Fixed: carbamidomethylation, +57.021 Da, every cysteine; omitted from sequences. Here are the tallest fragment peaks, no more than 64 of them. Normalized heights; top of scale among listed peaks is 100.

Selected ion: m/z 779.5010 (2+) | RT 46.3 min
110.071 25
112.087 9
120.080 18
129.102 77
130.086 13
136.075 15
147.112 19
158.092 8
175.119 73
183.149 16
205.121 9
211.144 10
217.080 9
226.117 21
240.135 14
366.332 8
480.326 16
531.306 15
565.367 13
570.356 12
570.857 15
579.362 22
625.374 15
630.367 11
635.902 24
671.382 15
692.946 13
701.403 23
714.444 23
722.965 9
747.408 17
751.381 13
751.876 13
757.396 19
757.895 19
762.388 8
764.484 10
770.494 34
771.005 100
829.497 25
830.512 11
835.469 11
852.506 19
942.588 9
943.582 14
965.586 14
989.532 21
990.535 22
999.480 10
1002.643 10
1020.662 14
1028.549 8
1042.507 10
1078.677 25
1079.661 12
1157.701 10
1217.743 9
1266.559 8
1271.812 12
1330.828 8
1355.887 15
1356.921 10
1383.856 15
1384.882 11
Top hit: LPLRLINISHLIR
Assignment confidence: 99%
Molecular formula: C72H128N22O16
Calculated monoisotopic mass: 1556.9879 Da
Matched intensity: 41%
Bonds covered: 10 of 12
Neutral mass: 1556.987 Da
Peak assignments: 175.119 y1, 770.494 parent-H2O(2+), 1078.677 y9, 110.071 imm. H, 635.902 b11(2+), 714.444 y12-NH3(2+), 579.362 b10(2+), 852.506 y7, 183.149 a2, 480.326 b4, 625.374 y5, 1383.856 b12, 570.857 b10-NH3(2+), 1355.887 a12, 1020.662 b9, 965.586 y8, 570.356 b10-H2O(2+), 835.469 y7-NH3, 211.144 b2, 1157.701 b10, 1002.643 b9-H2O, 112.087 imm. R-NH3, 722.965 y12(2+), 1217.743 y10-NH3, 1330.828 y11-NH3, 158.092 y1-NH3

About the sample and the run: Experimental condition: run type: standard. For these spectra the fragmentation method was HCD. The peptides are synthetic standards.